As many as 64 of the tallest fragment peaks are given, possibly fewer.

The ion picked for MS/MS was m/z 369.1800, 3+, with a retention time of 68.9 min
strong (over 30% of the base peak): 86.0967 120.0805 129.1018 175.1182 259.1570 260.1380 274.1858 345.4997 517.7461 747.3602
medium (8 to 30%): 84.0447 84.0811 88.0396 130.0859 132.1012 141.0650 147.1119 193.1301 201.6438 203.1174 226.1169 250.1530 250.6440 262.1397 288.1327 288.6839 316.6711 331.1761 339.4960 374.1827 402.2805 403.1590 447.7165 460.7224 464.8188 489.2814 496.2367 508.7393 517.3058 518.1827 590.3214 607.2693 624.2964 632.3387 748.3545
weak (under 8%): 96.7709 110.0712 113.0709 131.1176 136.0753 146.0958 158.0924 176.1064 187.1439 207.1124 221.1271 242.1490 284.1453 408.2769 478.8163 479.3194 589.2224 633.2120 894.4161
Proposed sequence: AGT(-h2o)FDDDKVR 0.90
Calculated monoisotopic mass: 1104.5200 Da
Precursor error: -1.6 ppm
Cleavages seen: 8 of 9
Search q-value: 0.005
Order not shown by the fragments: G2-T3
Labelled peaks: [(175.12, "y1"), (274.19, "y2"), (402.28, "y3"), (201.64, "y3++"), (517.31, "y4"), (259.16, "y4++"), (632.34, "y5"), (316.67, "y5++"), (747.36, "y6"), (374.18, "y6++"), (447.72, "y7++"), (517.75, "y9++"), (345.50, "y9+++"), (589.22, "b6"), (158.09, "y1-NH3"), (193.13, "y3-NH3++"), (250.15, "y4-H2O++"), (250.64, "y4-NH3++"), (508.74, "y9-H2O++"), (113.07, "int(GT(-h2o)-CO)"), (141.07, "int(GT(-h2o))"), (288.13, "int(GT(-h2o)F)"), (403.16, "int(GT(-h2o)FD)"), (84.08, "K-NH3 immonium"), (88.04, "D immonium"), (120.08, "F immonium")]

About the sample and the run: The protein sample was treated with trypsin for digestion. Fragmentation: HCD; instrument: Q Exactive.